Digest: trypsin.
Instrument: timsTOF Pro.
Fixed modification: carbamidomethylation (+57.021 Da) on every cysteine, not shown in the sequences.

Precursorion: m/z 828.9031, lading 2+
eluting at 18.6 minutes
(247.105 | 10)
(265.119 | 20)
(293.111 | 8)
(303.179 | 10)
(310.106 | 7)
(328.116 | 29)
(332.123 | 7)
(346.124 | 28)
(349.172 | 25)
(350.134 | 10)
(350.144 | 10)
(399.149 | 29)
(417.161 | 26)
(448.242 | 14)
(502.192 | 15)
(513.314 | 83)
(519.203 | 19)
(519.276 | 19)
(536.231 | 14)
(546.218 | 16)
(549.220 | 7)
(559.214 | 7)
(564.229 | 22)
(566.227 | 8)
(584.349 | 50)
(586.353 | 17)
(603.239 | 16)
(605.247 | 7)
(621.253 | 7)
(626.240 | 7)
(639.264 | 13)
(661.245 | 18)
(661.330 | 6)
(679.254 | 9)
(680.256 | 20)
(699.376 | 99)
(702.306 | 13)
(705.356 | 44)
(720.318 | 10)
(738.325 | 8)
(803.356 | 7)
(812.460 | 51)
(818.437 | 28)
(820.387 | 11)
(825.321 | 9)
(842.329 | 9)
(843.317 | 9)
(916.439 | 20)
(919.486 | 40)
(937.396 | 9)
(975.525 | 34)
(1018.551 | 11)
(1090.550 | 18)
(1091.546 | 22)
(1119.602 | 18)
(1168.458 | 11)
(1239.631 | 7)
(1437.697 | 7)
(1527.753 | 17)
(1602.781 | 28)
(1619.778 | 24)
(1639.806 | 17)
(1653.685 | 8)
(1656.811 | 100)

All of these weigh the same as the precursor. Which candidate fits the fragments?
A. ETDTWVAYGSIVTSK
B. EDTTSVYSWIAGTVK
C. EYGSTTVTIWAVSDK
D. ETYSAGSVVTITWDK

Option C, EYGSTTVTIWAVSDK. Matched b and y ion counts: 3 for A, 2 for B, 13 for C and 1 for D.

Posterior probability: 90%
What each peak is:
mz,ion
1656.811,precursor
705.356,y(6)
919.486,y(8)
818.437,y(7)
349.172,y(3)
265.119,a(2)
519.276,y(5)
1119.602,y(10)
1527.753,y(14)
448.242,y(4)
639.264,b(6)
820.387,precursor-NH3++
1018.551,y(9)
350.134,b(3)
720.318,b(7)-H2O
293.111,b(2)
738.325,b(7)
621.253,b(6)-H2O
332.123,b(3)-H2O